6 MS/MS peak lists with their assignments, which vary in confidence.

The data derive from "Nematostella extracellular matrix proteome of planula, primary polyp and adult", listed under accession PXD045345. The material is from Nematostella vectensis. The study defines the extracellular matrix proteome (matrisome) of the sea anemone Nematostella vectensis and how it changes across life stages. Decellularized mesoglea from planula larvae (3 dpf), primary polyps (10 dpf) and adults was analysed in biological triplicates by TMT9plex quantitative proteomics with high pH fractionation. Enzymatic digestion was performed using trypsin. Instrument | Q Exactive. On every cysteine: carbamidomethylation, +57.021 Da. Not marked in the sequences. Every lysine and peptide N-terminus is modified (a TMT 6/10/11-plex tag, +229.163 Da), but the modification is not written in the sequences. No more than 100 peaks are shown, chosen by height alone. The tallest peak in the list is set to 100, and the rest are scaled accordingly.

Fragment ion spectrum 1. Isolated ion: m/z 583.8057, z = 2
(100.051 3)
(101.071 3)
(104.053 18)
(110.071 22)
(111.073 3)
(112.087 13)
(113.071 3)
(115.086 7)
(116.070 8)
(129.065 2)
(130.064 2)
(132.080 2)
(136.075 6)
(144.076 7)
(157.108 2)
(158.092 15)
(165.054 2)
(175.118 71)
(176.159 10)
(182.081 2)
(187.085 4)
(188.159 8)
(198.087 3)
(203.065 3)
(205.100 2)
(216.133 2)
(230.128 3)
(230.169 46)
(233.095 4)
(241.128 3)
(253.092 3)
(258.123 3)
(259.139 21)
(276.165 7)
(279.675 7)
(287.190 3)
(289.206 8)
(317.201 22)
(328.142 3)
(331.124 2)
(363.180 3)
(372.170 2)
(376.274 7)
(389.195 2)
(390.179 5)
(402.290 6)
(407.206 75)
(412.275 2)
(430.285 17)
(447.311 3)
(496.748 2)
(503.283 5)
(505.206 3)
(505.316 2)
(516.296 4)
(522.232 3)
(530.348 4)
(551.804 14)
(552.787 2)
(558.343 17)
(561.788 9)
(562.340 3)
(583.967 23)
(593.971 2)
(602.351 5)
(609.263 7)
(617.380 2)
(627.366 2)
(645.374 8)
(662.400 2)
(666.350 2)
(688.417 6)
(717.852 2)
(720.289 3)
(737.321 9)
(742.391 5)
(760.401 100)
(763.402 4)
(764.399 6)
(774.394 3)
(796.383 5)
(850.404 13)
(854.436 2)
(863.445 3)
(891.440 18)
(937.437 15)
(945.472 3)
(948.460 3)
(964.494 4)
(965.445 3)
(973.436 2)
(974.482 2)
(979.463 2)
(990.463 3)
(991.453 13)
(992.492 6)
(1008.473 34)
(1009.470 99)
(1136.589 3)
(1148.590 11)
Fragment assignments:
175.12	y1 +R
276.17	y2 +T
407.21	y3 +M
522.23	y4 +D
609.26	y5 +S
737.32	y6 +Q
850.40	y7 +L
317.20	b1 +S
430.29	b2 +L
558.34	b3 +Q
645.37	b4 +S
760.40	b5 +D
891.44	b6 +M
992.49	b7 +T
157.11	y1-H2O
158.09	y1-NH3
259.14	y2-NH3
389.20	y3-H2O
390.18	y3-NH3
505.21	y4-NH3
720.29	y6-NH3
412.28	b2-H2O
627.37	b4-H2O
742.39	b5-H2O
974.48	b7-H2O
289.21	a1
402.29	a2
530.35	a3
617.38	a4
863.45	a6
964.49	a7
203.07	internal SD
205.10	internal MT-CO
233.10	internal MT
331.12	internal QSD
101.07	Imm-Q
104.05	Imm-M
112.09	Imm-R-NH3
230.17	tag ion
Top hit: SLQSDMTR
Assignment confidence: high, 99%
Alternatives: none
Error: +0.4 ppm
From protein: LIM zinc-binding domain-containing protein (NEMVEDRAFT_v1g104924, A7S548)
Species: Nematostella vectensis
Neutral mass: 1165.597 Da

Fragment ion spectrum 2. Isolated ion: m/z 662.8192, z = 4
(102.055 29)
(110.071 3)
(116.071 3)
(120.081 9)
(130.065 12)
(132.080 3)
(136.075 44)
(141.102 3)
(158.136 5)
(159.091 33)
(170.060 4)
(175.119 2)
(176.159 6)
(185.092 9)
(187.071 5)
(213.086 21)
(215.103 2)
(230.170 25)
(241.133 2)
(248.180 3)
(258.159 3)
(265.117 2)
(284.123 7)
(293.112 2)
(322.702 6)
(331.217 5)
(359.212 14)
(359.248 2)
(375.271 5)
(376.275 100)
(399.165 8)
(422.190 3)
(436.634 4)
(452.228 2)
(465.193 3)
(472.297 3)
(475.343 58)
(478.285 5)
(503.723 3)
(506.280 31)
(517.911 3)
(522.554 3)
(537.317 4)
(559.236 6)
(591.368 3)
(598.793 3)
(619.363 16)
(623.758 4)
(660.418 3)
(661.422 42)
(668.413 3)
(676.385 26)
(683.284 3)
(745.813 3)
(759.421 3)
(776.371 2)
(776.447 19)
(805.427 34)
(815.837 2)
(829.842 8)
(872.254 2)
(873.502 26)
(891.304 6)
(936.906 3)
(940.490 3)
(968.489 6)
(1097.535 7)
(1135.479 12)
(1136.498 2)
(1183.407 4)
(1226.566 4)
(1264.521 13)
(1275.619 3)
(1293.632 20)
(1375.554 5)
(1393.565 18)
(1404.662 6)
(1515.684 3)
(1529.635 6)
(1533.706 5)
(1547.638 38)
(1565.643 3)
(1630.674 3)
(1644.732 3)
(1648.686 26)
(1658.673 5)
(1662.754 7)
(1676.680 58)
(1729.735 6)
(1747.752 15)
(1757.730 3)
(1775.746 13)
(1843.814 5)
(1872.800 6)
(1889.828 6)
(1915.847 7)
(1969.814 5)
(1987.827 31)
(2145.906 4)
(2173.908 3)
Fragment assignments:
376.28	y1 +K
475.34	y2 +V
331.22	y3^2 +W
776.45	y4 +D
873.50	y5 +P
1843.81	y13
359.21	b1 +E
506.28	b2 +F
619.36	b3 +L
676.39	b4 +G
805.43	b5 +E
968.49	b6 +Y
1097.54	b7 +E
1264.52	b8 +E(+37.95)
1393.57	b9 +E
1547.64	b11 +PG
1676.68	b12 +E
1775.75	b13 +V
1872.80	b14 +P
1987.83	b15 +D
2173.91	b16 +W
359.25	y1-NH3
322.70	y3-NH3^2
759.42	y4-NH3
1533.71	y11-H2O
1662.75	y12-H2O
1375.55	b9-H2O
1529.64	b11-H2O
1658.67	b12-H2O
1757.73	b13-H2O
1969.81	b15-H2O
478.29	a2
591.37	a3
940.49	a6
1648.69	a12
1747.75	a13
2145.91	a16
185.09	internal PD-CO
187.07	internal GE
213.09	internal PD
265.12	internal EY-CO
284.12	internal EPG
293.11	internal EY
399.17	internal PDW
102.06	Imm-E
120.08	Imm-F
136.08	Imm-Y
159.09	Imm-W
230.17	tag ion
Top hit: EFLGEYEEEPGEVPDWVK, carrying a calcium ion in place of two protons (+37.947 Da) at an undetermined site
Assignment confidence: fairly high, 90%
Alternatives: none
From protein: Reticulocalbin-3 (NEMVEDRAFT_v1g190767, A7SKE6)
Species: Nematostella vectensis
Neutral mass: 2647.248 Da

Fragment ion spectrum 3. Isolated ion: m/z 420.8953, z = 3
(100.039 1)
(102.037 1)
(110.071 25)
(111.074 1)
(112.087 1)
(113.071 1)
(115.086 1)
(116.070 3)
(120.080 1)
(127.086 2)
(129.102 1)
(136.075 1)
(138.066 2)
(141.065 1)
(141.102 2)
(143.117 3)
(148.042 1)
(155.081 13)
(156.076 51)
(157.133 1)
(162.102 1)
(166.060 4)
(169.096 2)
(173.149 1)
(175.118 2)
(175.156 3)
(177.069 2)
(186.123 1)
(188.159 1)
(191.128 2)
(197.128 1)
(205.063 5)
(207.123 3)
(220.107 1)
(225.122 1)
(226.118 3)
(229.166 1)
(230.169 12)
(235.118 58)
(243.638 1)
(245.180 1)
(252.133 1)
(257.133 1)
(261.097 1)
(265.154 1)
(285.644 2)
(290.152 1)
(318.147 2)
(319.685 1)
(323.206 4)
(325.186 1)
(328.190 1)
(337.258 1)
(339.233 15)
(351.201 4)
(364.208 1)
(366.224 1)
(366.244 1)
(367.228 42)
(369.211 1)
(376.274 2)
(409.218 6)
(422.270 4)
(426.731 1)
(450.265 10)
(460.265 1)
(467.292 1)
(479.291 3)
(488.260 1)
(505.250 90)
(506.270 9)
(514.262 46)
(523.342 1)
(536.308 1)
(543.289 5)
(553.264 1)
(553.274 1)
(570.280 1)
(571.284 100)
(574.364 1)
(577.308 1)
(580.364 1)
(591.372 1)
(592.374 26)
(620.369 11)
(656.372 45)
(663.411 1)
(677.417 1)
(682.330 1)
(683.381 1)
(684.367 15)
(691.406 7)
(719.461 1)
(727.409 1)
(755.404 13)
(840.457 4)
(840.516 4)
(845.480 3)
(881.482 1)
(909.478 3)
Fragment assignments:
156.08	y1 +H
409.22	y4 +GVP
506.27	y5 +P
577.31	y6 +A
367.23	b1 +H
514.26	b2 +M(+15.99)
571.28	b3 +G
684.37	b4 +L
755.40	b5 +A
426.73	b6^2 +P
909.48	b7 +G
138.07	y1-H2O
235.12	y2-H2O
450.27	b2-CH4SO
553.27	b3-H2O
620.37	b4-CH4SO
691.41	b5-CH4SO
845.48	b7-CH4SO
339.23	a1
543.29	a3
656.37	a4
727.41	a5
881.48	a7
127.09	internal PG-CO
141.10	internal AP-CO
155.08	internal PG
169.10	internal AP
177.07	internal M(+15.99)G-CO
197.13	internal VP
205.06	internal M(+15.99)G
226.12	internal APG
318.15	internal M(+15.99)GL
325.19	internal APGV
351.20	internal PGVP
110.07	Imm-H
230.17	tag ion
111.07	Imm-H isotope
Top hit: HM(+15.99)GLAPGVPH
Assignment confidence: high, 98%
Alternatives: none
Error: -0.6 ppm
From protein: Large ribosomal subunit protein uL15/eL18 domain-containing protein (NEMVEDRAFT_v1g236404, A7RJH9)
Species: Nematostella vectensis
Neutral mass: 1259.664 Da

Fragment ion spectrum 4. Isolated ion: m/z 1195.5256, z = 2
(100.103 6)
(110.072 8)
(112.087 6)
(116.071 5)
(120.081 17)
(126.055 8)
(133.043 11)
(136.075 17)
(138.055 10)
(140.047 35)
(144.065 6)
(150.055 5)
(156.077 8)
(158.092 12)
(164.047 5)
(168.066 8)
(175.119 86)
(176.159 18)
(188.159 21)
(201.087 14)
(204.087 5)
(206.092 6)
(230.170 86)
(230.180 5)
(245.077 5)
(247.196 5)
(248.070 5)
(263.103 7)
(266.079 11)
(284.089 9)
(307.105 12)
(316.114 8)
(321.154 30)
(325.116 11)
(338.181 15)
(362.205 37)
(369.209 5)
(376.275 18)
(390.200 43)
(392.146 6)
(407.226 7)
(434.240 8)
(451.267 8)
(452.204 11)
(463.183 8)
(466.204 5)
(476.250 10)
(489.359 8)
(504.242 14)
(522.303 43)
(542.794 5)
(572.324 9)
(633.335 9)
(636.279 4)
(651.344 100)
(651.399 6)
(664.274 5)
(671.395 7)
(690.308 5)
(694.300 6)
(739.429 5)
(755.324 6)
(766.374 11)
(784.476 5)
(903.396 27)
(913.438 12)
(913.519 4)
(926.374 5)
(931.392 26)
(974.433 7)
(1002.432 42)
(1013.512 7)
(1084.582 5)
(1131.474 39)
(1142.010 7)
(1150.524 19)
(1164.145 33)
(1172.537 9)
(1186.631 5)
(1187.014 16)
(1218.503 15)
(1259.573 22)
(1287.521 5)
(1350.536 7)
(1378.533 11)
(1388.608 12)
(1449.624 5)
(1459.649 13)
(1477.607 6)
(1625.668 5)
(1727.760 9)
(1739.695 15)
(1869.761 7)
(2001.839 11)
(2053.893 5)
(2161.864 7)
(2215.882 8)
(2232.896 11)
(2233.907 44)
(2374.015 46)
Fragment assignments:
175.12	y1 +R
338.18	y2 +Y
451.27	y3 +L
522.30	y4 +A
651.34	y5 +E
766.37	y6 +D
913.44	y7 +F
1172.54	y9 +CV
1259.57	y10 +S
1388.61	y11 +E
1459.65	y12 +A
390.20	b1 +C
504.24	b2 +N
664.27	b3 +C
931.39	b6 +N(-17.03)GL
1002.43	b7 +A
1131.47	b8 +E
1218.50	b9 +S
1378.53	b10 +C
1477.61	b11 +V
1739.70	b13 +FD
158.09	y1-NH3
321.15	y2-NH3
434.24	y3-NH3
633.34	y5-H2O
1869.76	y16-NH3
362.21	a1
476.25	a2
636.28	a3
903.40	a6
974.43	a7
1350.54	a10
1187.01	prec-NH3^2
201.09	internal AE
245.08	internal DE
248.07	internal SC
263.10	internal FD
316.11	internal DEA
392.15	internal FDE
463.18	internal FDEA
112.09	Imm-R-NH3
120.08	Imm-F
133.04	Imm-C(cam)
136.08	Imm-Y
230.17	tag ion
Top hit: CNCN(-17.03)GLAESCVFDEALYR
Assignment confidence: medium, 70%
Alternatives: none
Neutral mass: 2389.037 Da

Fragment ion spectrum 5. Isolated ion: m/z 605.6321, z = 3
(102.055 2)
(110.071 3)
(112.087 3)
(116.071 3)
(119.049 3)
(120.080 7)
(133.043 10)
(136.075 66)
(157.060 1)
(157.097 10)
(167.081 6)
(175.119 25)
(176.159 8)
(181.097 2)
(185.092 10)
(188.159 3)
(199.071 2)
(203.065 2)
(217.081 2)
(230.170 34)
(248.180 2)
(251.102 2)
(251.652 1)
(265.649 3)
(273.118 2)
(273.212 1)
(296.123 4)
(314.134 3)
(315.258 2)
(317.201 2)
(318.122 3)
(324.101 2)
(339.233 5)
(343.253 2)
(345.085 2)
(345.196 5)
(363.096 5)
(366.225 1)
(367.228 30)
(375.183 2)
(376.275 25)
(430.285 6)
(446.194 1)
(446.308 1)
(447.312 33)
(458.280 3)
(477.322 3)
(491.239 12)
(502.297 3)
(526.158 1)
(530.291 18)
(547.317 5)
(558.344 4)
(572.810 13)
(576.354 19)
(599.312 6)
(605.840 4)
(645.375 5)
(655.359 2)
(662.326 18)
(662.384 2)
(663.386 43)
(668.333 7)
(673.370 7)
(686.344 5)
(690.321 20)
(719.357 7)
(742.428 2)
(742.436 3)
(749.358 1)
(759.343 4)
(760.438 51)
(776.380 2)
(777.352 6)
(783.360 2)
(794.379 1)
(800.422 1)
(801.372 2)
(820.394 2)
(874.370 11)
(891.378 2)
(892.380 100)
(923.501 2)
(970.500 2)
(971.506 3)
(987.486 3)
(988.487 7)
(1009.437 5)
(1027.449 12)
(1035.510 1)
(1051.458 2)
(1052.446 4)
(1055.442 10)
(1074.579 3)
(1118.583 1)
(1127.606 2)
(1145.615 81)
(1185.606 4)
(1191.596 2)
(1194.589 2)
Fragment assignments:
376.28	y1 +K
447.31	y2 +A
576.35	y3 +Q(+0.98)
663.39	y4 +S
760.44	y5 +P
923.50	y6 +Y
367.23	b1 +H
530.29	b2 +Y
265.65	b2^2
690.32	b3 +C
777.35	b4 +S
892.38	b5 +D
1055.44	b6 +Y
430.29	y2-NH3
558.34	y3-H2O
645.38	y4-H2O
742.43	y5-H2O
759.34	b4-H2O
874.37	b5-H2O
339.23	a1
502.30	a2
662.33	a3
749.36	a4
1027.45	a6
157.10	internal PS-CO
167.08	internal PS-H2O
185.09	internal PS
199.07	internal SQ(+0.98)-H2O
203.07	internal SD
217.08	internal SQ(+0.98)
296.12	internal PSQ(+0.98)-H2O
314.13	internal PSQ(+0.98)
324.10	internal YC
345.09	internal CSD-H2O
363.10	internal CSD
526.16	internal YCSD
110.07	Imm-H
133.04	Imm-C(cam)
136.08	Imm-Y
230.17	tag ion
Top hit: HYCSDYPSQ(+0.98)AK
Assignment confidence: high, 99%
Alternatives: none
Error: +1.9 ppm
From protein: ShKT domain-containing protein (NEMVEDRAFT_v1g241092, A7RW24)
Species: Nematostella vectensis
Neutral mass: 1813.874 Da

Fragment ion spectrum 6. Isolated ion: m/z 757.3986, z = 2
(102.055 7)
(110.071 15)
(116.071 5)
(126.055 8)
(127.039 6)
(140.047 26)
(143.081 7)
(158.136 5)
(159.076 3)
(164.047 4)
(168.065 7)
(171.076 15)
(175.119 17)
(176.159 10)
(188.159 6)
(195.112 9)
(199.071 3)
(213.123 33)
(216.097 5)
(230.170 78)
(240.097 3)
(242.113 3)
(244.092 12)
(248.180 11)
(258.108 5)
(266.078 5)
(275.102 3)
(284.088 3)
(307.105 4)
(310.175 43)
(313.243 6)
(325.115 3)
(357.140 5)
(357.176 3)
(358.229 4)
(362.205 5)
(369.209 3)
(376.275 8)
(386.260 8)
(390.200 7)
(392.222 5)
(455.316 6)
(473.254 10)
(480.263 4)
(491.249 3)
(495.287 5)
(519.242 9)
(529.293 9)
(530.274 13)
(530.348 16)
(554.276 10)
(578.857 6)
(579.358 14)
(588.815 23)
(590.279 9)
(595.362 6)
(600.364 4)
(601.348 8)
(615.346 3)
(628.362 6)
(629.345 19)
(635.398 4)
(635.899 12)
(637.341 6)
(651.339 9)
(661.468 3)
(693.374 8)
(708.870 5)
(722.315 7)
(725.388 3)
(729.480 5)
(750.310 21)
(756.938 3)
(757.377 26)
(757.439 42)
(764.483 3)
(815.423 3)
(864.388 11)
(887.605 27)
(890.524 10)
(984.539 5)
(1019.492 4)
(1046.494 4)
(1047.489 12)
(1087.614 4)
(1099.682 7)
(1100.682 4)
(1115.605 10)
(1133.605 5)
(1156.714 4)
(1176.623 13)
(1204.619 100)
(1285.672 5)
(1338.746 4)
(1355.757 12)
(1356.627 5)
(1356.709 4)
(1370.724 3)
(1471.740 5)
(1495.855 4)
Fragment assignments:
116.07	y1 +P
213.12	y2 +P
310.18	y3 +P
764.48	y5 +PK
390.20	b1 +C
519.24	b2 +E
590.28	b3 +A
750.31	b4 +C
1204.62	b6 +PK
651.34	b7^2 +P
195.11	y2-H2O
362.21	a1
491.25	a2
722.32	a4
1176.62	a6
615.35	internal CPK
102.06	Imm-E
230.17	tag ion
Top hit: CEACPKPPP
Assignment confidence: high, 99%
Alternatives: none
Error: -0.5 ppm
From protein: Collagen IV NC1 domain-containing protein (V9GW22)
Species: Nematostella vectensis
Neutral mass: 1512.783 Da